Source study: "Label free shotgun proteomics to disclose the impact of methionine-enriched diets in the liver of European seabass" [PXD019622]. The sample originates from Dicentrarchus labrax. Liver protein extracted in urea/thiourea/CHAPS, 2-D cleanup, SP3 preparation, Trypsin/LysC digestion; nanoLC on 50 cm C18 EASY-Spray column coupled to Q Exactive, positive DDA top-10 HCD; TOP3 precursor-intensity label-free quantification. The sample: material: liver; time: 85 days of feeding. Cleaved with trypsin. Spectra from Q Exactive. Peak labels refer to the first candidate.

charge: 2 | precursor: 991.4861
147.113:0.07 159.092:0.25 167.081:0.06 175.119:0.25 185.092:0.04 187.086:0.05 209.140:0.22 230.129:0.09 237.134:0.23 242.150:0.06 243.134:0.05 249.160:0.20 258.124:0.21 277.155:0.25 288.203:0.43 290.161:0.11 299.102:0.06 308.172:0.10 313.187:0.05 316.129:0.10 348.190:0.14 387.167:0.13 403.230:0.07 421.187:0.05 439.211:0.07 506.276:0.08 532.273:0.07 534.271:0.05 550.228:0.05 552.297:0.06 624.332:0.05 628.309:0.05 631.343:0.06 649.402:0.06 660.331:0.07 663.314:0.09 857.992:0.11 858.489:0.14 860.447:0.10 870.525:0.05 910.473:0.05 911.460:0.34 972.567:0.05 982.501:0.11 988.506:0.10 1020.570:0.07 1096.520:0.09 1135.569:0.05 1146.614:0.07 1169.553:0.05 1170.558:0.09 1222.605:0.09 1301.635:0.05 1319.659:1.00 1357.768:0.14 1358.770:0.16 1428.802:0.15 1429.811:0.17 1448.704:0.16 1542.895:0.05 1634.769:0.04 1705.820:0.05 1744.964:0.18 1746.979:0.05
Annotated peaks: 159.092 (imm W), 167.081 (internal PS-H2O), 175.119 (y1), 185.092 (internal PS), 230.129 (internal AW-CO), 249.160 (a2), 258.124 (internal AW), 277.155 (b2), 288.203 (y2), 316.129 (internal WE), 348.190 (b3), 387.167 (internal AWE), 403.230 (y3), 421.187 (internal YAW), 506.276 (a4), 532.273 (y4), 534.271 (b4), 550.228 (internal YAWE), 631.343 (y5), 660.331 (y11^2), 663.314 (b5), 860.447 (y7), 988.506 (y8), 1135.569 (y9), 1222.605 (y10), 1319.659 (y11), 1448.704 (y12), 1634.769 (y13), 1705.820 (y14)
Ranked matches:
1. LYAWEPSFQTQVEDIR (99%)
Chemical formula: C91H132N22O28
Precursor mass error: -0.2 ppm
Bonds covered: 13 of 15
Source protein: Canalicular multispecific organic anion transporter 1 (abcc2, A0A8P4K7F6)
Species: Dicentrarchus labrax